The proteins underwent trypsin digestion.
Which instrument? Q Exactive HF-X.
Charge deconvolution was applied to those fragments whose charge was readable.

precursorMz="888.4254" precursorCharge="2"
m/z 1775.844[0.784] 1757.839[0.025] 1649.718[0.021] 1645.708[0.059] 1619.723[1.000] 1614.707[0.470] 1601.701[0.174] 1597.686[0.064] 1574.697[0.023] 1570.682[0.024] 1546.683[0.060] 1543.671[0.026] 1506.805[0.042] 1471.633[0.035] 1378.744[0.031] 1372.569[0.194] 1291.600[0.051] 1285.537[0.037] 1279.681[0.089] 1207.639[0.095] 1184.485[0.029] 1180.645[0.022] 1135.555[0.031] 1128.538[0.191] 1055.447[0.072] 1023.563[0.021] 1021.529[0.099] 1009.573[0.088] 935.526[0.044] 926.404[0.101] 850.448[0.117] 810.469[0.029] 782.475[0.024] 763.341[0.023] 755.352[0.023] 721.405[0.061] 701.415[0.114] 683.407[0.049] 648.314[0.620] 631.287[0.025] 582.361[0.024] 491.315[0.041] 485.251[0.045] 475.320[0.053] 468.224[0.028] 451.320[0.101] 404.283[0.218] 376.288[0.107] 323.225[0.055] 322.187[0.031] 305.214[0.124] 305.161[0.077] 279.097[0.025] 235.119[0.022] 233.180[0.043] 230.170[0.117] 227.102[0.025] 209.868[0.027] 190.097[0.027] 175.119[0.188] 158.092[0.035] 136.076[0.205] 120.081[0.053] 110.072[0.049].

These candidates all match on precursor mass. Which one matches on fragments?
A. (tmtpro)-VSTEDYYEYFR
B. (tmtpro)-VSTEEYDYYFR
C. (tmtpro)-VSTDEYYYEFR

Choose B, (tmtpro)-VSTEEYDYYFR. Totals of matched b and y ions: 12 for A, 16 for B and 8 for C.

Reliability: 0.99
Peak annotations: 120.081: F immonium, 136.076: Y immonium, 158.092: y1-NH3, 175.119: y1, 279.097: internal YD, 305.161: y2-NH3, 305.214: whole tag, 322.187: y2, 376.288: a1, 404.283: b1, 468.224: y3-NH3, 485.251: y3, 491.315: b2, 631.287: y4-NH3, 648.314: y4, 721.405: b4, 763.341: y5, 850.448: b5, 926.404: y6, 1055.447: y7, 1128.538: b7, 1184.485: y8, 1285.537: y9, 1291.600: b8, 1372.569: y10, 1775.844: precursor